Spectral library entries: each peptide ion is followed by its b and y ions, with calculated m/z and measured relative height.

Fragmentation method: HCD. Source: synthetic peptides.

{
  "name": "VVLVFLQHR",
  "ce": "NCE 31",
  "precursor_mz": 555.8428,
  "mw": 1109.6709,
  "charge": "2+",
  "ions": [[175.119,262,"y1"],[199.144,593,"b2"],[312.178,34,"y2"],[312.228,411,"b3"],[350.698,131,"y5++"],[400.232,141,"y6++"],[440.236,159,"y3"],[456.774,344,"y7++"],[506.309,99,"y8++"],[553.320,257,"y4"],[700.389,1000,"y5"],[799.457,553,"y6"],[912.541,771,"y7"],[1011.610,32,"y8"]]
}

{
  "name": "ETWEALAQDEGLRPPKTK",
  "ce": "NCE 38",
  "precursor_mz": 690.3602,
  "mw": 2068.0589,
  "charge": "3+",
  "ions": [[147.113,773,"y1"],[231.098,181,"b2"],[248.160,559,"y2"],[417.177,101,"b3"],[473.308,101,"y4"],[513.309,176,"y9++"],[570.361,968,"y5"],[634.852,259,"y11++"],[670.370,608,"y12++"],[726.462,365,"y6"],[726.912,287,"y13++"],[762.431,365,"y14++"],[826.952,109,"y15++"],[896.568,657,"y8"],[1025.610,602,"y9"],[1140.637,1000,"y10"],[1268.696,269,"y11"],[1339.733,363,"y12"]]
}

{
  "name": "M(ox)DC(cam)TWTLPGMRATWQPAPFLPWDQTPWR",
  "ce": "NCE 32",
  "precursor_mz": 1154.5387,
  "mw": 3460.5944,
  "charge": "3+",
  "ions": [[175.119,112,"y1"],[263.070,264,"b2"],[423.100,246,"b3"],[458.251,123,"y3"],[524.148,164,"b4"],[543.262,122,"y8++"],[559.299,43,"y4"],[599.804,48,"y9++"],[687.357,452,"y5"],[710.227,43,"b5"],[721.864,94,"y11++"],[802.384,76,"y6"],[811.275,47,"b6"],[988.464,56,"y7"],[1085.516,1000,"y8"],[1198.600,113,"y9"],[1269.629,918,"y21++"],[1326.171,201,"y22++"],[1345.669,64,"y10"],[1376.694,333,"y23++"],[1442.722,618,"y11"],[1469.734,147,"y24++"],[1513.759,47,"y12"],[1520.258,60,"y25++"],[1610.811,343,"y13"],[1851.797,73,"b15"]]
}

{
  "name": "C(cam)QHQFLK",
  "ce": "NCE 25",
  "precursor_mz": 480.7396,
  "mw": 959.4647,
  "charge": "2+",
  "ions": [[147.113,731,"y1"],[260.197,138,"y2"],[289.096,331,"b2"],[336.695,163,"y5++"],[407.265,191,"y3"],[535.324,303,"y4"],[672.383,1000,"y5"],[701.282,340,"b5"],[814.366,496,"b6"]]
}

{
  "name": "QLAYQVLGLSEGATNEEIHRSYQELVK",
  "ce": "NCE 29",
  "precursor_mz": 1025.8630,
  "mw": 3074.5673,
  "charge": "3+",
  "ions": [[147.113,77,"y1"],[242.150,329,"b2"],[246.181,51,"y2"],[313.187,473,"b3"],[476.250,225,"b4"],[604.309,122,"b5"],[703.377,97,"b6"],[816.461,50,"b7"],[873.444,66,"y14++"],[908.963,49,"y15++"],[937.474,317,"y16++"],[1001.995,99,"y17++"],[1045.511,499,"y18++"],[1102.053,168,"y19++"],[1130.564,1000,"y20++"],[1187.106,934,"y21++"],[1236.640,549,"y22++"],[1300.669,311,"y23++"],[1382.201,229,"y24++"],[1417.720,179,"y25++"]]
}

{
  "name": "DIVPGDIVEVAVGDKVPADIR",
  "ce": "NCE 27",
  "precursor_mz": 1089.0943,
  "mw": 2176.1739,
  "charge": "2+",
  "ions": [[175.119,42,"y1"],[229.118,225,"b2"],[288.203,512,"y2"],[328.187,77,"b3"],[403.230,13,"y3"],[482.261,93,"b5"],[571.320,320,"y5"],[597.288,13,"b6"],[670.388,60,"y6"],[710.372,127,"b7"],[734.412,17,"y14++"],[790.954,78,"y15++"],[798.483,98,"y7"],[809.440,33,"b8"],[848.467,10,"y16++"],[913.510,31,"y8"],[925.505,1000,"y18++"],[938.483,47,"b9"],[970.532,179,"y9"],[975.039,105,"y19++"],[1031.581,41,"y20++"],[1037.551,60,"b10"],[1069.600,90,"y10"],[1108.589,58,"b11"],[1140.637,159,"y11"],[1207.657,25,"b12"],[1239.706,66,"y12"],[1368.748,82,"y13"],[1379.705,12,"b14"],[1467.817,70,"y14"],[1580.901,18,"y15"],[1606.869,73,"b16"],[1850.002,68,"y18"],[1889.985,55,"b19"]]
}